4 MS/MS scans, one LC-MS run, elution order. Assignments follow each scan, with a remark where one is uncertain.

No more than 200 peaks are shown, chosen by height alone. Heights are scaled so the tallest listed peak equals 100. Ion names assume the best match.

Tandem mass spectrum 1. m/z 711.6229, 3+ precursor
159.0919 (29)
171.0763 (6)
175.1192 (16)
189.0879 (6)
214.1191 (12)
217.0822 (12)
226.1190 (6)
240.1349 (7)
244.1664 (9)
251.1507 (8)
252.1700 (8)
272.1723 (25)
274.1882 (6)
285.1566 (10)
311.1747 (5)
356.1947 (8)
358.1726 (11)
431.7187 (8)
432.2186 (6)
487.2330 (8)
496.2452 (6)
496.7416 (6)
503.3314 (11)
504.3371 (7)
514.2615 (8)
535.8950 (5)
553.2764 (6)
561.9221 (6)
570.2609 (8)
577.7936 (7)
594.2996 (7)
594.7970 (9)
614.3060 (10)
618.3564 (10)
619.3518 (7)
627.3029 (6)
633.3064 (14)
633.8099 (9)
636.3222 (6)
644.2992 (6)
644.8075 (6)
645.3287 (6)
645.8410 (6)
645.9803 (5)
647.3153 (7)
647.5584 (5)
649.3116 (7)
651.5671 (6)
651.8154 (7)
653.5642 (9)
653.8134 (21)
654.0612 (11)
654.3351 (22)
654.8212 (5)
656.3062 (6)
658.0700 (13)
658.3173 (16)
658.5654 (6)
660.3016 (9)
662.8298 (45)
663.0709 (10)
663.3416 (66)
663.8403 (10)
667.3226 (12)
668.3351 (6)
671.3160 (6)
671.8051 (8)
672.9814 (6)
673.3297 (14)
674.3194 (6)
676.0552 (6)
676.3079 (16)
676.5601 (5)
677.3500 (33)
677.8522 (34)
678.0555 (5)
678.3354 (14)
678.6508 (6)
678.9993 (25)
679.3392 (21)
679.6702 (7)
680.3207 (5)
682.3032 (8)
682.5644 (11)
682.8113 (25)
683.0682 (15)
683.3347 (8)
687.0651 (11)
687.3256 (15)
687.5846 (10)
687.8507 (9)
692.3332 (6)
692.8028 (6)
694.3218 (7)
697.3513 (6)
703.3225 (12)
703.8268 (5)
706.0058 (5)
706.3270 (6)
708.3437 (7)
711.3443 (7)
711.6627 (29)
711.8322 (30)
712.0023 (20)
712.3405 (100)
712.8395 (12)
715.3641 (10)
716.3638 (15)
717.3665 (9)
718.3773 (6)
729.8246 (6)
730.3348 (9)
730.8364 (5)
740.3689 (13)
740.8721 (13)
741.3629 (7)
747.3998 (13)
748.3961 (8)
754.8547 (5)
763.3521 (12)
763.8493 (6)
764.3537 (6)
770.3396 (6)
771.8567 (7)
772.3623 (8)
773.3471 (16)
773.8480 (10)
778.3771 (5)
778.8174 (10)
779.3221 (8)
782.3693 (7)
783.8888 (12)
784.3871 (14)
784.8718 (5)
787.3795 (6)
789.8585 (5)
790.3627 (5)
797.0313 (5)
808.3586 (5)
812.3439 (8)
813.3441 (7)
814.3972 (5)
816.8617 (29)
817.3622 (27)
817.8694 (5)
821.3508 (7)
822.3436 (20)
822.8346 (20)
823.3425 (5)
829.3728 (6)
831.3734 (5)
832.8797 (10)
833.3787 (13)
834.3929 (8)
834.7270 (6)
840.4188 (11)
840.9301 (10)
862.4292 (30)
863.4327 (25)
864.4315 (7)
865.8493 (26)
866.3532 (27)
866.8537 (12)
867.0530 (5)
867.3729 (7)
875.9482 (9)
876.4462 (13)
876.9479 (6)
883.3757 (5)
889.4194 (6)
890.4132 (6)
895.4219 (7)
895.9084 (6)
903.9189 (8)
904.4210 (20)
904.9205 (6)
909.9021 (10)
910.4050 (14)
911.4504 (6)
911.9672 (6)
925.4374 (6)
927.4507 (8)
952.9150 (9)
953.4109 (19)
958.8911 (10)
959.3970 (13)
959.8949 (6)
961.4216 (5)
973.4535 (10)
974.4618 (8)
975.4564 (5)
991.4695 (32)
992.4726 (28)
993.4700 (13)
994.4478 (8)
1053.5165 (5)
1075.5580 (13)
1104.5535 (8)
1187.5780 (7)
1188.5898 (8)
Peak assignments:
244.1664	y2 +PK
778.8174	y15++
865.8493	y17++ +SS
958.8911	y18++ +W
217.0822	b2 +TD
729.8246	y15-H3PO4++
773.3471	y16-H3PO4++
816.8617	y17-H3PO4++
909.9021	y18-H3PO4++
189.0879	a2
159.0919	imm. W
773.8480	y16-H3PO4++ isotope
779.3221	y15++ isotope
817.3622	y17-H3PO4++ isotope
817.8694	y17-H3PO4++ 2nd isotope
866.3532	y17++ isotope
866.8537	y17++ 2nd isotope
910.4050	y18-H3PO4++ isotope
959.3970	y18++ isotope
959.8949	y18++ 2nd isotope
Peptide matches:
1. TDWSSGDASRPSSDSADS(ph)PK [0.65]
2. TDWSSGDASRPSSDS(ph)ADSPK [0.10]
3. TDWSSGDASRPSS(ph)DSADSPK [0.05]
Same sequence; the site is what is uncertain.

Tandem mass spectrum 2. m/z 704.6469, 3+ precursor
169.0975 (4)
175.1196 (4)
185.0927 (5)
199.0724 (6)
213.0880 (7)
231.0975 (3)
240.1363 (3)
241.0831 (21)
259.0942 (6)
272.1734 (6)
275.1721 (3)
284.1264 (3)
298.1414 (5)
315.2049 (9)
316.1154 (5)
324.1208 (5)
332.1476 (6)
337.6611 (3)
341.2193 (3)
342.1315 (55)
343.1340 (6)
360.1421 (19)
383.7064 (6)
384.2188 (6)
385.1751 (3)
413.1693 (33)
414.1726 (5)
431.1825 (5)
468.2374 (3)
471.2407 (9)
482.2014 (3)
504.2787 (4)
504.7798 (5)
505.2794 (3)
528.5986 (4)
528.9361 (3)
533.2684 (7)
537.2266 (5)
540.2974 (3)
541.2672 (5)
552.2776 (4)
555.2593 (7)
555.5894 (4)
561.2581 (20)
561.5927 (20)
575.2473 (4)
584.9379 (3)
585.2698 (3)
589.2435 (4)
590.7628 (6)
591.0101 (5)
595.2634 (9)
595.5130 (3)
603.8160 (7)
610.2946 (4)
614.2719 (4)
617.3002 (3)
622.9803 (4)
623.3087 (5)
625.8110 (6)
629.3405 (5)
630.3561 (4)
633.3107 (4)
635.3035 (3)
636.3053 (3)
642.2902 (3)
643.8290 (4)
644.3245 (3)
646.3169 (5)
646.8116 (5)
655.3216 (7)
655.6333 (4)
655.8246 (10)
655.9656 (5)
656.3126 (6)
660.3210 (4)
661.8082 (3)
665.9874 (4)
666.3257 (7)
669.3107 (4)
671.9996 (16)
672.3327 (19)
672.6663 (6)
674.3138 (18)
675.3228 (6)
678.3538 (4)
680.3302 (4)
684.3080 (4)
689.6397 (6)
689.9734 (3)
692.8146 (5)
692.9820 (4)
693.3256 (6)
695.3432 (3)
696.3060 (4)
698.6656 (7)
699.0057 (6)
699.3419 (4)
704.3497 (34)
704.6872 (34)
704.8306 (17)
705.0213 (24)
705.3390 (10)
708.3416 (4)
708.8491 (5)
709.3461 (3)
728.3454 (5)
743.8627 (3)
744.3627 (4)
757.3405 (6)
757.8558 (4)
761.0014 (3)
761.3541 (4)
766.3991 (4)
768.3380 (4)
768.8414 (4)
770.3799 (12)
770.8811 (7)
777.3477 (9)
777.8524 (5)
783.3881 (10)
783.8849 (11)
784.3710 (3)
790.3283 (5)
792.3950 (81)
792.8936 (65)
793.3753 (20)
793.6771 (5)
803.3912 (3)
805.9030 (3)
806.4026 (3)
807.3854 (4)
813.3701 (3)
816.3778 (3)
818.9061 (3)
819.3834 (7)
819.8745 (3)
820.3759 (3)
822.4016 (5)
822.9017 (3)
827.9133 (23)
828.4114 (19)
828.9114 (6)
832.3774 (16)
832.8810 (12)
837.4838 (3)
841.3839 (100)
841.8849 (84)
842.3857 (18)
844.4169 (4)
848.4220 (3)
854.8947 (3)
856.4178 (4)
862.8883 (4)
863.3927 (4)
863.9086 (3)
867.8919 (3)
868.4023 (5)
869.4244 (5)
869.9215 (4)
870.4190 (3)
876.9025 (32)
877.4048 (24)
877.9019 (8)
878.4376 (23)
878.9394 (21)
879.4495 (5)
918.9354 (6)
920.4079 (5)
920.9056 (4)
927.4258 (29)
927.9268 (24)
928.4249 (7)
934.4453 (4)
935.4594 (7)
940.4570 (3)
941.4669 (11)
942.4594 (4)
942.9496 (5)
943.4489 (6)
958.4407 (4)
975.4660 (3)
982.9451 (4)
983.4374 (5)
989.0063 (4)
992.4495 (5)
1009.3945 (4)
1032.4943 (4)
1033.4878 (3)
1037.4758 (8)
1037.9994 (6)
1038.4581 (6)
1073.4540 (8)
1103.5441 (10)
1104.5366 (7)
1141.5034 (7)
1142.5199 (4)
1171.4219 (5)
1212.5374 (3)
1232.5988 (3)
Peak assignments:
315.2049	y3 +PAK
482.2014	y4 +S(ph)
610.2946	y5 +K
935.4594	y8 +PVE
468.2374	y8++
1103.5441	y10 +PA
552.2776	y10++
623.3087	y12++ +AA
822.4016	y16++
1009.3945	b10
384.2188	y4-H3PO4
837.4838	y8-H3PO4
199.0724	b2-H3PO4
671.9996	p-H3PO4+++
672.3327	p-H3PO4+++ isotope
672.6663	p-H3PO4+++ 2nd isotope
822.9017	y16++ isotope
Peptide matches:
1. S(ph)ETAPAETAAPAPVEKS(ph)PAK [0.85]
2. SET(ph)APAETAAPAPVEKS(ph)PAK [0.05]
Same sequence; the site is what is uncertain.
Elemental formula: C84H140N22O37P2; Share of listed intensity explained: 7%; Order not fixed by the main ion series: S1-A4, P5-T8, P11-A12, P13-E15, P18-K20

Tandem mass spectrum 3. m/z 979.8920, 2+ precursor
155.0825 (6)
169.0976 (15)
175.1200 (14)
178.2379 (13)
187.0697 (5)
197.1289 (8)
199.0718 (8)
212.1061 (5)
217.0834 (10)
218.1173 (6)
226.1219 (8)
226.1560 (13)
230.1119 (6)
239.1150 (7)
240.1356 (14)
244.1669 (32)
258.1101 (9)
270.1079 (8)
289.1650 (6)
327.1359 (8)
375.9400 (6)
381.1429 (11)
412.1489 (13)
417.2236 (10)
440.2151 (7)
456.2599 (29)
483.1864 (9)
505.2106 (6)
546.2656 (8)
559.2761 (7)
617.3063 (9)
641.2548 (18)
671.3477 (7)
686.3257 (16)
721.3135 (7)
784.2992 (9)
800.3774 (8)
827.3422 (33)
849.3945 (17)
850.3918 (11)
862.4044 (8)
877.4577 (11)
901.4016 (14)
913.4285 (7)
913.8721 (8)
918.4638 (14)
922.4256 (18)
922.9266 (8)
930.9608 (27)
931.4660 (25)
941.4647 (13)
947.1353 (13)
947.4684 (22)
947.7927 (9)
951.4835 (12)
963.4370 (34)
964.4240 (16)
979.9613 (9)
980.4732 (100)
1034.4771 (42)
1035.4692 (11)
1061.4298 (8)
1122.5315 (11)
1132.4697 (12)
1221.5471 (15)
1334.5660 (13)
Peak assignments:
175.1200	y1 +R
289.1650	y2 +N
417.2236	y3 +Q
546.2656	y4 +E
617.3063	y5 +A
784.2992	y6 +S(ph)
1061.4298	y8 +NY
1132.4697	y9 +A
270.1079	b3 +(pyro)-QAS
641.2548	b6 +EQN
827.3422	b7 +W
686.3257	y6-H3PO4
849.3945	y7-H3PO4
963.4370	y8-H3PO4
1034.4771	y9-H3PO4
1334.5660	y11-H3PO4
381.1429	b4-H2O
155.0825	a2
850.3918	y7-H3PO4 isotope
Peptide matches:
1. (pyro)-QASEQNWANYS(ph)AEQNR [0.99]
Elemental formula: C78H112N25O33P; Share of listed intensity explained: 31%; Order not fixed by the main ion series: Q1-S3, E4-N6, N9-Y10

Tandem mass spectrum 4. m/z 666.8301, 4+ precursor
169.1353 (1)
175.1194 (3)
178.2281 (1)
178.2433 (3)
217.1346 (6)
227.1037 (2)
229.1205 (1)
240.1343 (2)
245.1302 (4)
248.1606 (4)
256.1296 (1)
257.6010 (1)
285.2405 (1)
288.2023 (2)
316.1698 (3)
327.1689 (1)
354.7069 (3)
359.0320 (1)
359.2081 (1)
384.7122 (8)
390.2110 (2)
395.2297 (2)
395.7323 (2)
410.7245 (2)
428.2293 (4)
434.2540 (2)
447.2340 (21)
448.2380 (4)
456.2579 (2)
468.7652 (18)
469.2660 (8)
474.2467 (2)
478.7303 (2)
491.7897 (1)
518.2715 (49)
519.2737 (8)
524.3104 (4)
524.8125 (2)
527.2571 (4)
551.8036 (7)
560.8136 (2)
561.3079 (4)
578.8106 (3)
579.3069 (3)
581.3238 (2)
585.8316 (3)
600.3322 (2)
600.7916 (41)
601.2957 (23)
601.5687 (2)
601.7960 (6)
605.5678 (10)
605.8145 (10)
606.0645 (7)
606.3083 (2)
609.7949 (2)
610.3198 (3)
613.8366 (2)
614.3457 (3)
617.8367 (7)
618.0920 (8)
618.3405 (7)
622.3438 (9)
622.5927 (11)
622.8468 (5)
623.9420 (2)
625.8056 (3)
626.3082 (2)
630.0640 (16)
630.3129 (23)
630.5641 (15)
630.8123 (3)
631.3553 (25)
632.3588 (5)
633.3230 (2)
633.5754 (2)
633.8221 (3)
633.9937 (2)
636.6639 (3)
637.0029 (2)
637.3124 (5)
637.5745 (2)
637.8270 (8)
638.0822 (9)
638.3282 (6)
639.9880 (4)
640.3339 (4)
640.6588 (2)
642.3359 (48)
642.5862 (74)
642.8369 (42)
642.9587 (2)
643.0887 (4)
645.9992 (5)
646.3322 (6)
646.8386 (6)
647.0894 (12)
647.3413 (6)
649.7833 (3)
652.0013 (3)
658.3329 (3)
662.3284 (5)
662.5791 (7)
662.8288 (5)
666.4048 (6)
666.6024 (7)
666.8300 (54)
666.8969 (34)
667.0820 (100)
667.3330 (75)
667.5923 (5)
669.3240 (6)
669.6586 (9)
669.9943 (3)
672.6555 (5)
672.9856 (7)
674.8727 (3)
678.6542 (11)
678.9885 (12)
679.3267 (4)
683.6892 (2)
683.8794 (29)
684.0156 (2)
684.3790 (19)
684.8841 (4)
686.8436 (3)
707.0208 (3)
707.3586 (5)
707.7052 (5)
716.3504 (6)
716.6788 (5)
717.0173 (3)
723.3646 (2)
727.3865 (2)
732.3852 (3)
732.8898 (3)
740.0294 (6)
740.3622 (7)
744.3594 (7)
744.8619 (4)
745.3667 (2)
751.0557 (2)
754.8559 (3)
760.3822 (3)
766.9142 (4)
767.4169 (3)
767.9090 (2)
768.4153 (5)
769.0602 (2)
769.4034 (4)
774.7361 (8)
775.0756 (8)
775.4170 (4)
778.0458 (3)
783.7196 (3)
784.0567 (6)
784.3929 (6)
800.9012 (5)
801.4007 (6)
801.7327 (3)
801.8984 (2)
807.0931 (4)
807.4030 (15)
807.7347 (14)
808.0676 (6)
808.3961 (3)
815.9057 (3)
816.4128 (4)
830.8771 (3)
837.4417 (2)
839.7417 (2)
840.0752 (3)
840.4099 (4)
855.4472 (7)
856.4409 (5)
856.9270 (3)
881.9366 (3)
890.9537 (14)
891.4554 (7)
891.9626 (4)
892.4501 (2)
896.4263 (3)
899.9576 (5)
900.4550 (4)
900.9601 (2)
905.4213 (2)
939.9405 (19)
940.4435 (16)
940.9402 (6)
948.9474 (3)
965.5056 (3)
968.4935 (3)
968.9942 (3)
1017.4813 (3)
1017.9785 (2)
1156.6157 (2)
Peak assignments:
175.1194	y1 +R
390.2110	y4 +SAG
447.2340	y5 +G
518.2715	y6 +A
631.3553	y7 +L
768.4153	y8 +H
384.7122	y8++
855.4472	y9 +S
428.2293	y9++
1156.6157	y12 +STL
578.8106	y12++
683.8794	y14++ +PI
456.2579	y14+++
815.9057	y16++ +PS(ph)
783.7196	y22+++
807.4030	y23+++ +A
839.7417	y24+++ +P
630.0640	y24++++
245.1302	b2 +FP
316.1698	b3 +A
614.3457	b6 +AAR
434.2540	b8++ +PR
649.7833	b11++ +S(ph)PS(ph)
754.8559	b13++ +PI
948.9474	b17++
1017.4813	b18++ +H
678.6542	b18+++
716.3504	b19+++ +L
740.0294	b20+++ +A
837.4417	y9-H2O
674.8727	y14-H2O++
766.9142	y16-H3PO4++
468.7652	b9-H3PO4++
600.7916	b11-H3PO4++
896.4263	b16-H2O++
899.9576	b17-H3PO4++
939.9405	b17-H2O++
968.4935	b18-H3PO4++
217.1346	a2
642.3359	p-H3PO4++++
662.3284	p-H2O++++
662.5791	p-NH3++++
666.8300	p++++
240.1343	int PAA
448.2380	y5 isotope
469.2660	b9-H3PO4++ isotope
519.2737	y6 isotope
579.3069	y12++ isotope
601.2957	b11-H3PO4++ isotope
601.7960	b11-H3PO4++ 2nd isotope
630.3129	y24++++ isotope
630.5641	y24++++ 2nd isotope
630.8123	y24++++ 3rd isotope
632.3588	y7 isotope
642.5862	p-H3PO4++++ isotope
642.8369	p-H3PO4++++ 2nd isotope
643.0887	p-H3PO4++++ 3rd isotope
662.8288	p-NH3++++ isotope
667.0820	p++++ isotope
667.3330	p++++ 2nd isotope
678.9885	b18+++ isotope
679.3267	b18+++ 2nd isotope
684.3790	y14++ isotope
684.8841	y14++ 2nd isotope
716.6788	b19+++ isotope
717.0173	b19+++ 2nd isotope
740.3622	b20+++ isotope
767.4169	y16-H3PO4++ isotope
784.0567	y22+++ isotope
784.3929	y22+++ 2nd isotope
807.7347	y23+++ isotope
808.0676	y23+++ 2nd isotope
808.3961	y23+++ 3rd isotope
816.4128	y16++ isotope
840.0752	y24+++ isotope
840.4099	y24+++ 2nd isotope
900.4550	b17-H3PO4++ isotope
900.9601	b17-H3PO4++ 2nd isotope
940.4435	b17-H2O++ isotope
940.9402	b17-H2O++ 2nd isotope
968.9942	b18-H3PO4++ isotope
1017.9785	b18++ isotope
Peptide matches:
1. FPAAARPRS(ph)PS(ph)PISTLSHLAGSAGR [0.99]
Elemental formula: C109H180N36O38P2; Share of listed intensity explained: 67%; Order not fixed by the main ion series: A4-R6, P7-R8, P10-S11, P12-I13, S14-L16, S22-G24

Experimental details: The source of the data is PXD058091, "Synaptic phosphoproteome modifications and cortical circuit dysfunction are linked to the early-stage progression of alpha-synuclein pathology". Taxonomy: Mus musculus. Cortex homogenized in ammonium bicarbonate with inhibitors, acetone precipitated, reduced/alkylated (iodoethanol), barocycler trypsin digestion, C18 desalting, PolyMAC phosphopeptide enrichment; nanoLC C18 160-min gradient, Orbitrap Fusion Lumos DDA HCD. The sample: strain: C57; material: sensorimotor cortex homogenate; treatment: alpha-synuclein preformed fibrils; time: 3 months post-injection; extract: phosphopeptide enrichment (PolyMAC). Protein cleavage by trypsin. MS instrument: Orbitrap Fusion Lumos | fragmentation: HCD.